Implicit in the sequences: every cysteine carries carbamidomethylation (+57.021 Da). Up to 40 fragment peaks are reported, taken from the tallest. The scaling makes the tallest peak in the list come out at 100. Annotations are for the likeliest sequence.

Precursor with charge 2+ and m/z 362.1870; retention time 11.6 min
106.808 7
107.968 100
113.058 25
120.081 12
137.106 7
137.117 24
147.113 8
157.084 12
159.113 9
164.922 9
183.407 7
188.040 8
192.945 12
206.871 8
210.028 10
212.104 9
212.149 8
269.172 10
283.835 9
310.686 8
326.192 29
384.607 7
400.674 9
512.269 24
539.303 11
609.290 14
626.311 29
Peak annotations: y6 (626.311), y4 (326.192), y1-H2O (137.117), y5 (512.269), y6-NH3 (609.290), y3 (269.172), b2 (212.104), y2 (212.149)
Peptide call: PNWGGGK[Label:13C(6)15N(2)]
Match confidence: 99%
Modified residues: a heavy SILAC label on K7; Calculated monoisotopic mass: 722.3591 Da; Mass error: +0.4 ppm; Share of listed intensity explained: 34%; Bond coverage: 5 of 6; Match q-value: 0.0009; From protein: Cysteine and glycine-rich protein 1 (CSRP1, P21291); Protein's organism: Homo sapiens; Residues whose order the peaks leave open: G6-K7

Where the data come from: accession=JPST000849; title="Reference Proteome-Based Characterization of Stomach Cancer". Sample: Homo sapiens. The sample: strain: SNU-5; material: cells; health: stomach cancer; fraction: fraction 7. The protein sample was treated with trypsin for digestion. For these measurements the instrument was Q Exactive and fragmentation was done by HCD.